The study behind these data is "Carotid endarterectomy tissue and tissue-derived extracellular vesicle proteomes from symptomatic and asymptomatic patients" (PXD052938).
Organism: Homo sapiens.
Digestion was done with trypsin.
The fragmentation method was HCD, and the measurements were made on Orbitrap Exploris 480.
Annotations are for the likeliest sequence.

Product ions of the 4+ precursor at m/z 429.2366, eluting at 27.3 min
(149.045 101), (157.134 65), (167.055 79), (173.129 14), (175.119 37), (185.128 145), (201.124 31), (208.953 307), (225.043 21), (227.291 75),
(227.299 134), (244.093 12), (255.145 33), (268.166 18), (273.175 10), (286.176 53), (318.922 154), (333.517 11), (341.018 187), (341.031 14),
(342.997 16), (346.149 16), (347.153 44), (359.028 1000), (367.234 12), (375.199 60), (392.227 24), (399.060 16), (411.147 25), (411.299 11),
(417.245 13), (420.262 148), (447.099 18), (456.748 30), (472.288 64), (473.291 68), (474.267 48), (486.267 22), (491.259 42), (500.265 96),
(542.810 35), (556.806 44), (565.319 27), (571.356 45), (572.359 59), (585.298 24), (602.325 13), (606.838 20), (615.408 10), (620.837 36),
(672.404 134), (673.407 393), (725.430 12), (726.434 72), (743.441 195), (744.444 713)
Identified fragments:
175.119 y(1) +R
375.199 y(3) +AE
474.267 y(4) +V
602.325 y(5) +Q
392.227 b(6)^2
456.748 b(7)^2 +E
500.265 b(8)^2 +S
556.806 b(9)^2 +L
620.837 b(10)^2 +Q
585.298 y(5)-17
491.259 b(8)-18^2
Best match: LRRELDESLQVAER - very likely, 90%
Modified residues: none | Formula: C71H124N24O25 | Monoisotopic mass: 1712.9169 Da | Backbone bonds with an ion: 7 of 13 | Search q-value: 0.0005 | From protein: Clusterin (CLU, P10909) | Taxon: Homo sapiens | Precursor neutral mass: 1712.917 Da | Residues whose order the peaks leave open: L1-D6, A12-E13